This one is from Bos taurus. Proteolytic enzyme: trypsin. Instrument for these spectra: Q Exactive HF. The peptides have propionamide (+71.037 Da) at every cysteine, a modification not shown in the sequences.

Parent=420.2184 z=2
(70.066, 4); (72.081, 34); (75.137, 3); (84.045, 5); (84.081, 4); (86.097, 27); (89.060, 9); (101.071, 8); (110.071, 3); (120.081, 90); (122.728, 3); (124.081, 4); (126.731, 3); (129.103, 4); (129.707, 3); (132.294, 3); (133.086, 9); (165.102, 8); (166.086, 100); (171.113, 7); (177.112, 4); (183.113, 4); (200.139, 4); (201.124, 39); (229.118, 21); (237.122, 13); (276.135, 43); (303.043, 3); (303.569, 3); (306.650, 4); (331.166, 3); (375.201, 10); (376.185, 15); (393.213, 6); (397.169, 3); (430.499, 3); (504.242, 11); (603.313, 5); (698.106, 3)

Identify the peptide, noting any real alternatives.
DLFQVAF
Confidence: fairly high, 95%

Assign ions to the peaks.
166.086 = y1, 237.122 = y2, 229.118 = b2, 376.185 = b3, 504.242 = b4, 603.313 = b5, 201.124 = a2, 171.113 = internal VA, 276.135 = internal FQ, 375.201 = internal FQV, 72.081 = imm V, 84.045 = imm Q-NH3, 86.097 = imm L/I, 101.071 = imm Q, 120.081 = imm F

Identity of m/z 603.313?
That peak, m/z 603.313, is b5: the first 5 residues (DLFQV), charge 1+.

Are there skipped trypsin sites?
Missed sites: 0.

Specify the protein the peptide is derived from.
Cytoplasmic dynein 1 heavy chain 1 (DYNC1H1, E1BDX8), residues 3887 to 3893.

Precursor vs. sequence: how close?
Calculated m/z: 420.2185; error: -0.3 ppm.